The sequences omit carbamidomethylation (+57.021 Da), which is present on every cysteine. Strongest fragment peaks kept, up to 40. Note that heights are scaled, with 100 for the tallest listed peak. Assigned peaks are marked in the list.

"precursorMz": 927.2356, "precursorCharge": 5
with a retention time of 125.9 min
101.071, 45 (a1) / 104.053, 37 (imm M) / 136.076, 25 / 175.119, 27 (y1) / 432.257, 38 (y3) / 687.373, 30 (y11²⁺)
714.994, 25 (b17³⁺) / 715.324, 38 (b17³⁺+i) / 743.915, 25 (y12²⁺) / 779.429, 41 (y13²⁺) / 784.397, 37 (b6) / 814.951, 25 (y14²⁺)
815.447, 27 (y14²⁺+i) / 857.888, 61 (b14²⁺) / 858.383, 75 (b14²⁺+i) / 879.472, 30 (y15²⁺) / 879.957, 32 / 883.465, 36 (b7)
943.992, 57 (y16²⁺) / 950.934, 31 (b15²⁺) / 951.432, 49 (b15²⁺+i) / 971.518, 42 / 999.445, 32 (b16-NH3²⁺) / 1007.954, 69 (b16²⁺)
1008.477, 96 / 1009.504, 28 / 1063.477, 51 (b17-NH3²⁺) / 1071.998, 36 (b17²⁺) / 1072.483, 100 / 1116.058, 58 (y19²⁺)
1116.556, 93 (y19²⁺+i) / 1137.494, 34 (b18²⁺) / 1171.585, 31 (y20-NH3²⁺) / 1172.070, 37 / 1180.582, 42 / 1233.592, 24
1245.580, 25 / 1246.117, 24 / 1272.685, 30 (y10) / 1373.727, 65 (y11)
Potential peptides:
  QREEQLVSFDSHEEWNQMQSQEEEAAITEQDLELIKER	high
Monoisotopic mass: 4631.1358 Da
Precursor error: +1.3 ppm
Matched intensity: 72%
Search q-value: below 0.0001
Organism: Mus musculus
Neutral mass: 4631.142 Da
Residues the ladder does not order: Q1-L6, S8-E14, S20-E22, E29-I35, K36-E37

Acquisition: The biological source of the sample is Mus musculus. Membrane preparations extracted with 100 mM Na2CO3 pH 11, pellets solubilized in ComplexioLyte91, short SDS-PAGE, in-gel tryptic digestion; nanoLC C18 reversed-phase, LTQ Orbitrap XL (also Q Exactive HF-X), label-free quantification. Sample details: genotype: wild type; material: forebrain; extract: integral membrane fraction (carbonate-extracted); time: adult. Digestion of the proteins employed trypsin.